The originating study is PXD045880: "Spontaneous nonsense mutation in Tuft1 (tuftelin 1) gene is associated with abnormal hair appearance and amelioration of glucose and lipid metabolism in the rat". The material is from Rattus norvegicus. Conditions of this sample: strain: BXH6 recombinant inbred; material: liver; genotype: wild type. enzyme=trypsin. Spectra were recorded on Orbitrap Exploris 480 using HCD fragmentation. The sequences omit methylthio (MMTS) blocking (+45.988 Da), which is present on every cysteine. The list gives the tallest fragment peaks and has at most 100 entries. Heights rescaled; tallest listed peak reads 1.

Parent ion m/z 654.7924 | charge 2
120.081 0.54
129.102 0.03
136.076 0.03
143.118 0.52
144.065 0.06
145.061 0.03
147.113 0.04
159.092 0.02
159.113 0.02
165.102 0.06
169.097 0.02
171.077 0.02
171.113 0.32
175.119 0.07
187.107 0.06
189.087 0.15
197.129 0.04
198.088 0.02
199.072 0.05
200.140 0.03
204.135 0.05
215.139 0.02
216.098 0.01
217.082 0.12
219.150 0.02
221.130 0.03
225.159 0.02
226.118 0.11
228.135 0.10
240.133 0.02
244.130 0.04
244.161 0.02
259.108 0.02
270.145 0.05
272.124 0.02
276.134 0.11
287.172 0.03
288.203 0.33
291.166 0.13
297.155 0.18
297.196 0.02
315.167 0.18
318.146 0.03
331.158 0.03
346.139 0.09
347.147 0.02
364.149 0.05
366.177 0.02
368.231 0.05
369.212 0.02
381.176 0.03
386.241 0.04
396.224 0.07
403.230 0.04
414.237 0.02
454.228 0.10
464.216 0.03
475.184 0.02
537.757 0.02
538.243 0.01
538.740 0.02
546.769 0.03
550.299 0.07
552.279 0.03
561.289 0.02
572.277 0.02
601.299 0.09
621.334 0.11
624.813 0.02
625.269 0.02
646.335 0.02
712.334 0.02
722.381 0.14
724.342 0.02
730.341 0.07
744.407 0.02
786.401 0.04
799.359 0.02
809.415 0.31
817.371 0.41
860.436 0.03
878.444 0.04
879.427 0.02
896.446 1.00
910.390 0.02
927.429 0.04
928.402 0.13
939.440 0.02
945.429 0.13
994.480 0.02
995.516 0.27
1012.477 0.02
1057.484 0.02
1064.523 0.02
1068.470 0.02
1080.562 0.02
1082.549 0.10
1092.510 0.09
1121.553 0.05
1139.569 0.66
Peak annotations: 147.11 y1 +K, 204.14 y2 +G, 291.17 y3 +S, 454.23 y4 +Y, 601.30 y5 +F, 730.34 y6 +E, 817.37 y7 +S, 945.43 y8 +Q, 1092.51 y9 +F, 217.08 b2 +DT, 364.15 b3 +F, 129.10 y1-H2O, 187.11 y2-NH3, 712.33 y6-H2O, 799.36 y7-H2O, 927.43 y8-H2O, 928.40 y8-NH3, 464.22 y8-H2O^2, 537.76 y9-H2O^2, 538.24 y9-NH3^2, 199.07 b2-H2O, 346.14 b3-H2O, 475.18 b4-NH3, 189.09 a2, 120.08 F immonium, 136.08 Y immonium, 538.74 y9-NH3^2 isotope
First choice: DTFQSEFYSGK - firm, 99%
Calculated monoisotopic mass: 1307.5670 Da; Intensity explained: 30%; Measured neutral mass: 1307.570 Da; Residues the ladder does not order: D1-T2
Another precursor seems to contribute: AVGSVSSTAFDIR/2 at m/z 655.34, with 171.11 b2, 175.12 y1, 228.14 b3, 288.20 y2, 315.17 b4, 403.23 y3, 414.24 b5, 550.30 y4, 621.33 y5, 722.38 y6, 809.42 y7, 896.45 y8, 995.52 y9, 1082.55 y10, 1139.57 y11